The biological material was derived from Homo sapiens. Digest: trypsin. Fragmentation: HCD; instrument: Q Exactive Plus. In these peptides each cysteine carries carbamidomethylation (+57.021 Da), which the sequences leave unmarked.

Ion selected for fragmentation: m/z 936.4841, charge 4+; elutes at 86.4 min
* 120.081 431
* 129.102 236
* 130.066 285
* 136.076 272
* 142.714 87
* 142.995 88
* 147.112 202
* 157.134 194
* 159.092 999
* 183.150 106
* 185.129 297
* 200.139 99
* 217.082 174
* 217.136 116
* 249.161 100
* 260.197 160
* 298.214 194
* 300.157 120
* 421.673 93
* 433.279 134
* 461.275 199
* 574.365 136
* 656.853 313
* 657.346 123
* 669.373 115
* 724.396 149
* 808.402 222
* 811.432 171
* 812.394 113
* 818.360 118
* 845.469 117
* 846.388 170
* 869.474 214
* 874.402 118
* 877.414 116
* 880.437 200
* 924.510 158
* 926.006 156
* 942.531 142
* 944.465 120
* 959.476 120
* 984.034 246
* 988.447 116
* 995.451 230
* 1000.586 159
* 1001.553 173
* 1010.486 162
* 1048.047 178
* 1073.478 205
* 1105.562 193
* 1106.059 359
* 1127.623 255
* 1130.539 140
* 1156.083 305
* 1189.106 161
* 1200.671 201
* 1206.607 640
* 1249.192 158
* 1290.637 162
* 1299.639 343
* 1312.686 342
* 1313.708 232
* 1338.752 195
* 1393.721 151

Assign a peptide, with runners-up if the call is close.
IALYIGNLTWWTTDEDLTEAVHSLGVNDILEIK [almost certain, 99%]

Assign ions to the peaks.
ion	m/z
y1	147.112
y2	260.197
y11	1200.671
y12 2+	669.373
y16 2+	869.474
y17 2+	926.006
y19 2+	1048.047
y20 2+	1105.562
y21 2+	1156.083
y22 2+	1206.607
y23 2+	1299.639
b2	185.129
b3	298.214
b4	461.275
b5	574.365
y1-H2O	129.102
y23-H2O 2+	1290.637
b9-NH3	942.531
b10-H2O	1127.623
b11-H2O	1313.708
a2	157.134
a4	433.279
internal TD	217.082
internal EAV	300.157
Y immonium	136.076
W immonium	159.092
y20 2+ M+1	1106.059